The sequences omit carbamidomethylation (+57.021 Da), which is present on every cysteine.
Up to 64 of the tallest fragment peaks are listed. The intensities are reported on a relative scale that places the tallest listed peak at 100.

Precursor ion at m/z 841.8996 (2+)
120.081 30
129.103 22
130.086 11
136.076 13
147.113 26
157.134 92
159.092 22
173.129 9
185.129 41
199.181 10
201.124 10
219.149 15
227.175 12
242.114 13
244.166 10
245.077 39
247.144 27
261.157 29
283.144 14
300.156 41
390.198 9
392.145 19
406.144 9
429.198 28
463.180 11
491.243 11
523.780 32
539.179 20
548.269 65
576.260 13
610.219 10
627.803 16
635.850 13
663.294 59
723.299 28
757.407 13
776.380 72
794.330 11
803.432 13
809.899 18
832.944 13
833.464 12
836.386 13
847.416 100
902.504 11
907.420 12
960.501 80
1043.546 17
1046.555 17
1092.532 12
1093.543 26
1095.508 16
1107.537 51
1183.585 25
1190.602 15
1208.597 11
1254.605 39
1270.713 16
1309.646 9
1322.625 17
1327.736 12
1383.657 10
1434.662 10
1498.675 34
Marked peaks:
- y1 +K, 147.113
- y2 +N, 261.157
- y3 +E, 390.198
- y4 +T, 491.243
- y5 +G, 548.269
- y6 +D, 663.294
- y7 +L, 776.380
- y8 +A, 847.416
- y9 +L, 960.501
- y10 +M[Oxidation], 1107.537
- y11 +F, 1254.605
- y11^2, 627.803
- y12 +E, 1383.657
- y13 +D, 1498.675
- b2 +AI, 185.129
- b3 +D, 300.156
- b4 +E, 429.198
- b6 +FM[Oxidation], 723.299
- b7 +L, 836.386
- b8 +A, 907.420
- y1-H2O, 129.103
- y1-NH3, 130.086
- y11-CH4SO, 1190.602
- a2, 157.134
- parent-CH4SO^2, 809.899
- internal DE, 245.077
- internal DEF, 392.145
- internal DEFM[Oxidation], 539.179
- imm(F), 120.081
Candidate: AIDEFM[Oxidation]LALDGTENK (99%)
Modifications: oxidation on M6
Formula: C72H115N17O27S
Precursor mass error: -1.3 ppm
Share of listed intensity explained: 67%
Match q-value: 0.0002
Protein match: Enolase (WBGene00096341, A0A2A6CXA8)
Measured neutral mass: 1681.785 Da
Order taken from the database: A1-I2

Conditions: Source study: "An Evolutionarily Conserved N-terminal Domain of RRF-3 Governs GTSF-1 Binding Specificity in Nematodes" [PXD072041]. Organisms in this study: Caenorhabditis briggsae and Pristionchus pacificus. Gravid adult lysate immunoprecipitation; short SDS-PAGE run, in-gel trypsin digestion, StageTip desalting; nano-LC C18 94 min gradient on Q Exactive Plus, top 10 data-dependent acquisition, label-free quantification with MaxQuant. Sample details: material: whole animals (gravid adults); genotype: wild type; treatment: IgG control (rabbit IgG); time: adult; extract: immunoprecipitation. The sample was digested using trypsin. Spectra were recorded on Q Exactive Plus using HCD fragmentation.